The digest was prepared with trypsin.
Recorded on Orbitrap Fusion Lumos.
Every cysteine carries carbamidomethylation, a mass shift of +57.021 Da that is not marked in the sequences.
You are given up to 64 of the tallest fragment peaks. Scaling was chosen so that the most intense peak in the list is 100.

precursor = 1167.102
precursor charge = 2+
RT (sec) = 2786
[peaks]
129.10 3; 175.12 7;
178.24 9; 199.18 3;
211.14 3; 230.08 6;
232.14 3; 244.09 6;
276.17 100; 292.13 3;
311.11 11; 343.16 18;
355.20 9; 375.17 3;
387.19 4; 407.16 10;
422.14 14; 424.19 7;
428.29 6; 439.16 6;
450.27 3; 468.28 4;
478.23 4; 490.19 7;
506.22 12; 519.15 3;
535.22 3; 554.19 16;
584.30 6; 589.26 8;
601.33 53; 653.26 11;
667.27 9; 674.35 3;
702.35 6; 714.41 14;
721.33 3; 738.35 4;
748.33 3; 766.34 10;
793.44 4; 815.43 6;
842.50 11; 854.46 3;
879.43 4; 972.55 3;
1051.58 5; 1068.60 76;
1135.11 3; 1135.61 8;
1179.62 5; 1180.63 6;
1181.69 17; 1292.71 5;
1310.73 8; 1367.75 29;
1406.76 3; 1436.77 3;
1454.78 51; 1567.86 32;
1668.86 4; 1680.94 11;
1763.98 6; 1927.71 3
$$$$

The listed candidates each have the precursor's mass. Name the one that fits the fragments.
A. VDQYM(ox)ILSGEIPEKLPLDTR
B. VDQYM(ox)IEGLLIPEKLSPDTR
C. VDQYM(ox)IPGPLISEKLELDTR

Answer A: VDQYM(ox)ILSGEIPEKLPLDTR. The b and y ion matches total 17 for A, 8 for B and 8 for C.

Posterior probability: 99%
Annotation: y1+ at 175.12 | y2+ at 276.17 | y5+ at 601.33 | y6+ at 714.41 | y7+ at 842.50 | y9+ at 1068.60 | y10+ at 1181.69 | y11+ at 1310.73 | y12+ at 1367.75 | y13+ at 1454.78 | y14+ at 1567.86 | y15+ at 1680.94 | b3+ at 343.16 | b4+ at 506.22 | b5+ at 653.26 | b6+ at 766.34 | b7+ at 879.43 | y5-NH3+ at 584.30 | y9-NH3+ at 1051.58 | y11-H2O+ at 1292.71 | y13-H2O+ at 1436.77 | y16-CH4SO+ at 1763.98 | b5-CH4SO+ at 589.26 | b6-CH4SO+ at 702.35 | b6-H2O+ at 748.33 | b7-CH4SO+ at 815.43 | a4+ at 478.23 | a6+ at 738.35 | precursor-CH4SO++ at 1135.11 | internal-IP at 211.14 | internal-DQ at 244.09 | internal-QY at 292.13 | internal-YM(ox) at 311.11 | internal-PEK at 355.20 | internal-DQY at 407.16 | internal-YM(ox)I at 424.19 | internal-QYM(ox) at 439.16 | internal-IPEK at 468.28 | internal-DQYM(ox) at 554.19 | precursor-CH4SO++ isotope at 1135.61